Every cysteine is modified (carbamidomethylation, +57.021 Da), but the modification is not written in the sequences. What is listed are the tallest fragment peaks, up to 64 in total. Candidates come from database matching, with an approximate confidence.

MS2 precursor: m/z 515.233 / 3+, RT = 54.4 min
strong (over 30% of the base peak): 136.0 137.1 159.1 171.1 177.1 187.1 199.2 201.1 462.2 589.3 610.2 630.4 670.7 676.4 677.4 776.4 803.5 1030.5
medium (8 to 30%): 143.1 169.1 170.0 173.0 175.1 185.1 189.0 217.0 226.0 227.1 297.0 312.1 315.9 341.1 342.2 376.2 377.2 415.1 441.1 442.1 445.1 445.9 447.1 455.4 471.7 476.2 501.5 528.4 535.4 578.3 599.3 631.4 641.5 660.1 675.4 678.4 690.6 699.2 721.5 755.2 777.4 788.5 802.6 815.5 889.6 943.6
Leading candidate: WWDLDTQHCFK[Label:13C(6)15N(2)] (tentative)
Observed mass: 1542.677 Da
Ion assignments: 159.1 = imm W, 462.2 = y3, 943.6 = y7, 599.3 = y4

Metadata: Sample: Homo sapiens. Sample conditions: strain: HEK293 Flp-In T-REx; material: whole cell lysate; medium: SILAC DMEM high glucose with 10% dialyzed FBS; time: 72 h after siRNA transfection; silac mix: TRABD siRNA versus non-targeting siRNA. Digest: trypsin. Setup: Orbitrap Ascend, HCD. Fragment tolerance: 0.5 m/z.